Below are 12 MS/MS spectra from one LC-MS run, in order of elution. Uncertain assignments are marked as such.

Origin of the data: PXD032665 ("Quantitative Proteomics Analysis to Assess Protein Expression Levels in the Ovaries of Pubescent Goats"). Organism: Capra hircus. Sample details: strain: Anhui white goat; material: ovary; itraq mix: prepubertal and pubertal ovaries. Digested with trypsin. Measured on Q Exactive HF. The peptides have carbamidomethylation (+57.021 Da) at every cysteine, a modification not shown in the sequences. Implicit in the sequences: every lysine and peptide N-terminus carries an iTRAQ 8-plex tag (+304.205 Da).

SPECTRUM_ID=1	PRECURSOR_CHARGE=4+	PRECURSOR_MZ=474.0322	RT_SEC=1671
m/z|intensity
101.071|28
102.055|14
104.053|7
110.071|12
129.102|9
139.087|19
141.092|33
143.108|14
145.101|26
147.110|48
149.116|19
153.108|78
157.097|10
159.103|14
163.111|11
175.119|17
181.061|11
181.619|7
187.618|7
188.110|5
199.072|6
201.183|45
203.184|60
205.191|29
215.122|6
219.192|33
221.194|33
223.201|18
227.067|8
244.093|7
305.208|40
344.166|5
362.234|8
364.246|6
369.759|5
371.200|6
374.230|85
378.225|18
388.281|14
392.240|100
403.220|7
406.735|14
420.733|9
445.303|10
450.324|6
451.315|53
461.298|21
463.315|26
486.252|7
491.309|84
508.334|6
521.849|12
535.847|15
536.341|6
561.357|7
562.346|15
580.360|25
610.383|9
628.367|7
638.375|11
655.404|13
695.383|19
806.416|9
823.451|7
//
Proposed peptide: SVFKQDEK, probability 98%
Explained peaks: 101.071 [imm(Q)], 102.055 [imm(E)], 305.208 [whole tag], 364.246 [a1], 392.240 [b1], 403.220 [y4-H2O++], 451.315 [y1], 463.315 [a2], 491.309 [b2], 535.847 [b4++], 562.346 [y2-H2O], 580.360 [y2], 610.383 [a3], 628.367 [y5++], 638.375 [b3], 695.383 [y3], 806.416 [y4-NH3], 823.451 [y4]

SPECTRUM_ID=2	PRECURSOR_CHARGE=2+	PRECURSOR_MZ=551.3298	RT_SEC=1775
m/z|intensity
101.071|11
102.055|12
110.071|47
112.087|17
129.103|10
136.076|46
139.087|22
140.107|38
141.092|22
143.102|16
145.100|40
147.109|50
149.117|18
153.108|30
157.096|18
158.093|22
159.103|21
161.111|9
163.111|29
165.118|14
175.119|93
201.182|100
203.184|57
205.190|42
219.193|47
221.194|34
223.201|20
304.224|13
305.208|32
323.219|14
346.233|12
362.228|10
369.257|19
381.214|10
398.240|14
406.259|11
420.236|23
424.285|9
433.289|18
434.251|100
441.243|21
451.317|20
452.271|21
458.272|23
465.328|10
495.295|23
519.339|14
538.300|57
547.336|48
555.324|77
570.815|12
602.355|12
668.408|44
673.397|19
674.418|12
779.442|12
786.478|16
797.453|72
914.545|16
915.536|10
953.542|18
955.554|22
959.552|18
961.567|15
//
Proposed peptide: ELPPSVR, probability 50%
Explained peaks: 102.055 [imm(E)], 112.087 [imm(R-NH3)], 158.093 [y1-NH3], 175.119 [y1], 381.214 [int(PPSV)], 406.259 [a1], 434.251 [b1], 441.243 [y4-NH3], 458.272 [y4], 519.339 [a2], 538.300 [y5-NH3], 547.336 [b2], 555.324 [y5], 668.408 [y6]

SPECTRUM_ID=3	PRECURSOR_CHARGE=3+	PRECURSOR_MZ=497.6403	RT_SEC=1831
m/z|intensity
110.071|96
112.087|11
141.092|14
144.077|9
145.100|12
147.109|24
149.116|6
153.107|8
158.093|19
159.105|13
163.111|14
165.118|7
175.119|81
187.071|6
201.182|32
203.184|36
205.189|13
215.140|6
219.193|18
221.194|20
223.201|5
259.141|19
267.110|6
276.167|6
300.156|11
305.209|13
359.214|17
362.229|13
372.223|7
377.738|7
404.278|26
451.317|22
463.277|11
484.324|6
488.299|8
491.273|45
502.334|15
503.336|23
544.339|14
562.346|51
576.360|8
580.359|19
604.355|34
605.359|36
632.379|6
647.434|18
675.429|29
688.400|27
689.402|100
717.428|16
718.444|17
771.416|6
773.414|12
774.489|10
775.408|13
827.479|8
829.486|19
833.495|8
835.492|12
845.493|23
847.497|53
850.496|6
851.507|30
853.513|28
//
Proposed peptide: VTGIVHEK, probability 80%
Explained peaks: 110.071 [imm(H)], 305.209 [whole tag], 359.214 [y3++], 404.278 [b1], 451.317 [y1], 544.339 [b3-H2O], 562.346 [b3], 580.359 [y2], 647.434 [a4], 675.429 [b4], 717.428 [y3], 774.489 [b5]

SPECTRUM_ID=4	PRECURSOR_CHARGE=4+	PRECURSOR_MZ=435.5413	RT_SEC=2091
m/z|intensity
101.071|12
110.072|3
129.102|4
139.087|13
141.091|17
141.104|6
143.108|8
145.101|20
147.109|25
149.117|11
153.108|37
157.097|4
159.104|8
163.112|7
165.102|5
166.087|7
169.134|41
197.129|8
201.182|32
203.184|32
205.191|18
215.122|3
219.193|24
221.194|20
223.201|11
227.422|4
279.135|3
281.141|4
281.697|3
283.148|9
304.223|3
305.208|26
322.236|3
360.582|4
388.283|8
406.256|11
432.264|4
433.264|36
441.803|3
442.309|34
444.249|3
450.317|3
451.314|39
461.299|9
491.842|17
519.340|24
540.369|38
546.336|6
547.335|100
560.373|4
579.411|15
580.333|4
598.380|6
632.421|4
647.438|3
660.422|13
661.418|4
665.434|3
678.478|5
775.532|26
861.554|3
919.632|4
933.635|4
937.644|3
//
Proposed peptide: none found

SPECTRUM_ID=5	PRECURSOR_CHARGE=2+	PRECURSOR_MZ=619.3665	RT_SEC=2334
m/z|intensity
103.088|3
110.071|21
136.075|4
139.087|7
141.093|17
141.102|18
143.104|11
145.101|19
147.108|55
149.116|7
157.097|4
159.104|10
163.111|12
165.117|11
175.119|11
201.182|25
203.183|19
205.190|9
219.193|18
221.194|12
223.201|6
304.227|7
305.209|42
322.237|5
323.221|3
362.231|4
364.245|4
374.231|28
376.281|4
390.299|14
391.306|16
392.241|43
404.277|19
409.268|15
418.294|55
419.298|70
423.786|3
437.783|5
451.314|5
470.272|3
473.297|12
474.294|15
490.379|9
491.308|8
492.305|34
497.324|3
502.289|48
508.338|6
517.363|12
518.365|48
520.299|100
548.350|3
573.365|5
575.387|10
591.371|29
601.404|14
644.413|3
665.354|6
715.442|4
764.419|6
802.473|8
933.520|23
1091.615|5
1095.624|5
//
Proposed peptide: MSAAVVLSR, probability 80%; VCTVLVSR, probability 5%
Another sequence also explains some of the peaks.
Explained peaks under the best match: 175.119 [y1], 305.209 [whole tag], 474.294 [y4], 573.365 [y5], 644.413 [y6], 665.354 [b4], 715.442 [y7], 764.419 [b5], 802.473 [y8]

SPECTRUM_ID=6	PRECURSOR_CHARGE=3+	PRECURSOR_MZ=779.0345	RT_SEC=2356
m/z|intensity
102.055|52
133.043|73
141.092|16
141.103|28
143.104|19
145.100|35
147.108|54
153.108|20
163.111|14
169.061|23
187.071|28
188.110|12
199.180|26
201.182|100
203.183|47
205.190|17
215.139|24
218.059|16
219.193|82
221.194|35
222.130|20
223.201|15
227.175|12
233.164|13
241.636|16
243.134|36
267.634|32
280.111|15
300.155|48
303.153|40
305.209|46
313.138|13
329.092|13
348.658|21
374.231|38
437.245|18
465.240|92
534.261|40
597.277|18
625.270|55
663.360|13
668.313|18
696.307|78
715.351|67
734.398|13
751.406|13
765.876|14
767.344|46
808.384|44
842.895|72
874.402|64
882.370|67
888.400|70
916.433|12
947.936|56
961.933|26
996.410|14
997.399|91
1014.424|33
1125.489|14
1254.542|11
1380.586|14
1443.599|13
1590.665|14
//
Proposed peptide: unassigned

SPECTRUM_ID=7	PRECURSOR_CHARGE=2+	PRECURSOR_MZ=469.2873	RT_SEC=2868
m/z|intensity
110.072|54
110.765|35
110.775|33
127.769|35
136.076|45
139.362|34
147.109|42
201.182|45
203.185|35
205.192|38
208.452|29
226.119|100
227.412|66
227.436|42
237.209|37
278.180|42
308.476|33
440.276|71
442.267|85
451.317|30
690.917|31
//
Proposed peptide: no peptide assigned

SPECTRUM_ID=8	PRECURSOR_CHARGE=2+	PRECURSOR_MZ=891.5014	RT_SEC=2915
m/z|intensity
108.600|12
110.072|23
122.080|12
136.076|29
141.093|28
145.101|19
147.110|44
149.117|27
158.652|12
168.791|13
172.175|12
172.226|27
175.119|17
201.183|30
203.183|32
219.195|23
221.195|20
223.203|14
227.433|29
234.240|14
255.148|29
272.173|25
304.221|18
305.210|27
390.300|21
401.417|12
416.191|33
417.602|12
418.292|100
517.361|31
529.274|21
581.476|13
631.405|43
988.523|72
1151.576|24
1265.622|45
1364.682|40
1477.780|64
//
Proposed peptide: LVNYPGFNISTPR, probability 65%
Explained peaks: 136.076 [imm(Y)], 175.119 [y1], 255.148 [y2-NH3], 272.173 [y2], 305.210 [whole tag], 390.300 [a1], 416.191 [int(PGFN)], 418.292 [b1], 517.361 [b2], 529.274 [int(PGFNI)], 631.405 [b3], 988.523 [y9], 1151.576 [y10], 1265.622 [y11], 1364.682 [y12]

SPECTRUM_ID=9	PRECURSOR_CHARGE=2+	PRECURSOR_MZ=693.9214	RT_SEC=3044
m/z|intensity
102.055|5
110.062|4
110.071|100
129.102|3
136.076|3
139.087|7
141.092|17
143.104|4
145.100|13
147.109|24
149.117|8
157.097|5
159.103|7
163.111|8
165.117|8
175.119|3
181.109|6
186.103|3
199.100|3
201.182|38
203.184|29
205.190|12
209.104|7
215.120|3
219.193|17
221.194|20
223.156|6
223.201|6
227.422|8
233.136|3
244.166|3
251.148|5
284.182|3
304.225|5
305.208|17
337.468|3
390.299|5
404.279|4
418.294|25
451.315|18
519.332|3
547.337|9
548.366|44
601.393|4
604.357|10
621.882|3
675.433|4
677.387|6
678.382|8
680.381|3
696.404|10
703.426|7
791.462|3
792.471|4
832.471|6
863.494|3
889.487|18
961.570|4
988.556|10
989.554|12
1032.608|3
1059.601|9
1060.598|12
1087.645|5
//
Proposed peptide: no peptide assigned

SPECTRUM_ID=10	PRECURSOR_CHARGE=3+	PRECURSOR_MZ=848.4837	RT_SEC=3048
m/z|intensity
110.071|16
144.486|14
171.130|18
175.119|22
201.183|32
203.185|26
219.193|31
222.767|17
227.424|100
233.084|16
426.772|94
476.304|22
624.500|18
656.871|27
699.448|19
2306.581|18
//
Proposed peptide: KDVMTEQLYQGLLLQR, probability 90%
Explained peaks: 175.119 [y1], 426.772 [b2++], 476.304 [b3++], 656.871 [b6++], 699.448 [y6]

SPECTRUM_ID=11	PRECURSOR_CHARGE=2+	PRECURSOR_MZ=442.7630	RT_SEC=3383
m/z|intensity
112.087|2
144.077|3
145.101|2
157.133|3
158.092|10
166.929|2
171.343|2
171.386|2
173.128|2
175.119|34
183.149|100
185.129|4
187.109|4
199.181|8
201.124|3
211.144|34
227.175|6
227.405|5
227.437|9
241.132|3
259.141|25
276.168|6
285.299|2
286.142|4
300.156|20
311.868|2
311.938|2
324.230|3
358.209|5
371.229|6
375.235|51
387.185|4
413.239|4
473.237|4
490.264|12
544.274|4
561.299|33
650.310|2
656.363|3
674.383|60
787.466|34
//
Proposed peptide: unknown

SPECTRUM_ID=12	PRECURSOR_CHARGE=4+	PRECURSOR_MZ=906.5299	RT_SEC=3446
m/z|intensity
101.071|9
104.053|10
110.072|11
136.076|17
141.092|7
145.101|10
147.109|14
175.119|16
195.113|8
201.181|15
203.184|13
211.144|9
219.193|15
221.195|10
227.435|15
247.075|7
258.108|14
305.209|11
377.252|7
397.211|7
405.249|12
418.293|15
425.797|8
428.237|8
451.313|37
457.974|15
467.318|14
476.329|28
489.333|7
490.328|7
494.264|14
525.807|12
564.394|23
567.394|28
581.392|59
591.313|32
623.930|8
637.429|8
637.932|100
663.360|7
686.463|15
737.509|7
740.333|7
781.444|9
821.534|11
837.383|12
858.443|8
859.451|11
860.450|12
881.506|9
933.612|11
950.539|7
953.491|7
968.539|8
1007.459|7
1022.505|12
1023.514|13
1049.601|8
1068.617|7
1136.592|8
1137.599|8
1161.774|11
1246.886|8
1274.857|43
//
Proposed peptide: KLTPLLPPPLADMDSTLDSSTGSLLK, probability 90%
Explained peaks: 104.053 [imm(M)], 305.209 [whole tag], 405.249 [int(LPPP)], 425.797 [b2++], 451.313 [y1], 467.318 [b3-H2O++], 476.329 [b3++], 564.394 [y2], 581.392 [b5++], 591.313 [int(PPPLAD)], 637.932 [b6++], 686.463 [b7++], 737.509 [b1], 821.534 [y5], 1161.774 [b5], 1274.857 [b6]